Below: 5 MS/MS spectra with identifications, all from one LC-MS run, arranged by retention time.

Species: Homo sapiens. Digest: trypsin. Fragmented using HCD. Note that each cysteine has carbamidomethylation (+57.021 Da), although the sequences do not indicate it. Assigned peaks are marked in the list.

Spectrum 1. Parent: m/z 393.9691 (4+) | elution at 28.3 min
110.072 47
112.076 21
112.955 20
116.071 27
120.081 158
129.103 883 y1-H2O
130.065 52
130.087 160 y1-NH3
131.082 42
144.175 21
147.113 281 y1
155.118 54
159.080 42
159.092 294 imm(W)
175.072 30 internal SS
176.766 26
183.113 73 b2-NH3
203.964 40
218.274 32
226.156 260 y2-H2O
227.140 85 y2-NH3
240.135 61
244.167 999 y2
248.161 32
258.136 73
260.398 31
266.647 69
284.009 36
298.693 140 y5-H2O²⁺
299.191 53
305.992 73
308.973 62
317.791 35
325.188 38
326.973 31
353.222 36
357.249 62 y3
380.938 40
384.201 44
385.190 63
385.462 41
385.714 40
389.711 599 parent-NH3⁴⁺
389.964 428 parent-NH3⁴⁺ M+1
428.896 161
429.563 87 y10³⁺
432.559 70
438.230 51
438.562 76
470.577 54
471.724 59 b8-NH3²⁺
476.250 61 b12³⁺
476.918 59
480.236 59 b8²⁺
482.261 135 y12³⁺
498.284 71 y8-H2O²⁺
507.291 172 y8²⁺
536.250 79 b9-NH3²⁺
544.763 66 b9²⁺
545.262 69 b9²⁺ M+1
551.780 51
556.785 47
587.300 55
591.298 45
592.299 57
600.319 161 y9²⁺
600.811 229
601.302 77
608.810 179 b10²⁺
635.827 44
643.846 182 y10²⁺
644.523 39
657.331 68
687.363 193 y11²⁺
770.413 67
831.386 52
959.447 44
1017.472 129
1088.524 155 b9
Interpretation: KASSWNREEKIPK, confident, 99%
Modified residues: none; Monoisotopic mass: 1571.8420 Da; Protein's organism: Homo sapiens

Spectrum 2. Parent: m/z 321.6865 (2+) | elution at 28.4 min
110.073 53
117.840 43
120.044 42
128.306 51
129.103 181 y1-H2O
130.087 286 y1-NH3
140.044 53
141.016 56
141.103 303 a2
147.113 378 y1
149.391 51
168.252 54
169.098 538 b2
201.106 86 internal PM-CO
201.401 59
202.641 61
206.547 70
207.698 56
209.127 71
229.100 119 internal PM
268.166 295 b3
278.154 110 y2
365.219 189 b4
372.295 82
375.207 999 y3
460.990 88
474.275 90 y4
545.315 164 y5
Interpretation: PAVPMK, confident, 98%
Modified residues: none; Monoisotopic mass: 641.3571 Da

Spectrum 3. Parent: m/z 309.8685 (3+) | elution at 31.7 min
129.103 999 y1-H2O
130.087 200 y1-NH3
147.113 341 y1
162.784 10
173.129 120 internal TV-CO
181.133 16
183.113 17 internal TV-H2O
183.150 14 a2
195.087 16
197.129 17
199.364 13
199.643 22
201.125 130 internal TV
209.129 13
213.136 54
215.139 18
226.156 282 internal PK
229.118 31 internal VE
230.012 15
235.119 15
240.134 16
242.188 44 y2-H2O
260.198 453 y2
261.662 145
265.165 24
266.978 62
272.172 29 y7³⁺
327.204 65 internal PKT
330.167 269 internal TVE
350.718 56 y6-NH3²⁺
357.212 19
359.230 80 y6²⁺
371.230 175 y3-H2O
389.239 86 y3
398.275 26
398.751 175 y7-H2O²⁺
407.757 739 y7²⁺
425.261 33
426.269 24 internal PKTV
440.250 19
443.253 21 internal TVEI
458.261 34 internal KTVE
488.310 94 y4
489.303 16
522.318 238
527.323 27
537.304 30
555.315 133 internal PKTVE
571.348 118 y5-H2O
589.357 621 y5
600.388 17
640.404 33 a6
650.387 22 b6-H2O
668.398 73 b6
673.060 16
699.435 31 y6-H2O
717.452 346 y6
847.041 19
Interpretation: IPKTVEIK, confident, 99%
Modified residues: none; Monoisotopic mass: 926.5801 Da; Protein's organism: Homo sapiens

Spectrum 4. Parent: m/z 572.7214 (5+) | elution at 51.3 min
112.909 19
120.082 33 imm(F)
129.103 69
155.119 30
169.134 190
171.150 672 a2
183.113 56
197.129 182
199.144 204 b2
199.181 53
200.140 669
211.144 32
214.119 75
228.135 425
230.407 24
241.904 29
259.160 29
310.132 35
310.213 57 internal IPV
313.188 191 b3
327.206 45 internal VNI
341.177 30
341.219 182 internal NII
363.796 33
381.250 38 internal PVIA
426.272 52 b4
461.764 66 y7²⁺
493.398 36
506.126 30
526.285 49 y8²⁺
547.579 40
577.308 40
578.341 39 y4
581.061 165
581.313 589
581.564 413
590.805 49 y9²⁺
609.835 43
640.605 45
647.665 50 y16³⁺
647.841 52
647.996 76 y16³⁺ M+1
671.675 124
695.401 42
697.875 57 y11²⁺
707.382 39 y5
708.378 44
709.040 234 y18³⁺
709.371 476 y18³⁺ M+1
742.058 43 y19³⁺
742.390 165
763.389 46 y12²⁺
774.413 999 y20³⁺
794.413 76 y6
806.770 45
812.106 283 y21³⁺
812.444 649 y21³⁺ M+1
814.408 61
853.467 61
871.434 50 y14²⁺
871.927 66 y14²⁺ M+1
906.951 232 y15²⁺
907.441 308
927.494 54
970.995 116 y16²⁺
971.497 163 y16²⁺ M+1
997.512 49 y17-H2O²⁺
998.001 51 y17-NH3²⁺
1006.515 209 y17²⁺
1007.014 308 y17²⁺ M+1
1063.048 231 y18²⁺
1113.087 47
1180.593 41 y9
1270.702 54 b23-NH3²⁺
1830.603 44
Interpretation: VVNIIPVIAKADTMTLEEKSEFKQR, confident, 99%
Modified residues: none; Monoisotopic mass: 2858.5576 Da; Protein's organism: Homo sapiens

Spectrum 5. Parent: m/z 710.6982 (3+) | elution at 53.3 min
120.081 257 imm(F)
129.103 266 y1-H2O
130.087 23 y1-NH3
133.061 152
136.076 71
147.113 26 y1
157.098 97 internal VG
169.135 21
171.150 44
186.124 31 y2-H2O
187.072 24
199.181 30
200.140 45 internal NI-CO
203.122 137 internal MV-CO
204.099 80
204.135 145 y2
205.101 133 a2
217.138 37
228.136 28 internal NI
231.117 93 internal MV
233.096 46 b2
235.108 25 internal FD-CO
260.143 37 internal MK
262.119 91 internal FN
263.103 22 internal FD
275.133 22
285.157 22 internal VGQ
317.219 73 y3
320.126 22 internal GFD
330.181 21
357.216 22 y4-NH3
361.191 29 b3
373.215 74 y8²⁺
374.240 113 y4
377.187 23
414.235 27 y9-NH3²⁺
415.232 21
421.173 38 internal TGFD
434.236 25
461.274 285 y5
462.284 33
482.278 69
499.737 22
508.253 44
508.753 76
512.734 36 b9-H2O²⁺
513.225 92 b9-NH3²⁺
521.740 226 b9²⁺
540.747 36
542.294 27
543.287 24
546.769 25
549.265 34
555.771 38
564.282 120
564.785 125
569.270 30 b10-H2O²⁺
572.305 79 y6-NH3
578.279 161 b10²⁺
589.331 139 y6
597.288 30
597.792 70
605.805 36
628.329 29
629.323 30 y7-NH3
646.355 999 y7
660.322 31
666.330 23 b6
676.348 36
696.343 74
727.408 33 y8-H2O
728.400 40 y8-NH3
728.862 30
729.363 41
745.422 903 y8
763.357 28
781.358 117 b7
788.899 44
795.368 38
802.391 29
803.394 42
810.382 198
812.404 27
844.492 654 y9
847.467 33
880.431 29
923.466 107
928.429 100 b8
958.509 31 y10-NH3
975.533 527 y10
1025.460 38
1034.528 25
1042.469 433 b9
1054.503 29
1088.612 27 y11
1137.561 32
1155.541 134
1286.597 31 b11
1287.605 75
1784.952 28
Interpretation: TMKTGFDFNIMVVGQSGLGK, confident, 99%
Modified residues: none; Monoisotopic mass: 2129.0649 Da; Protein's organism: Homo sapiens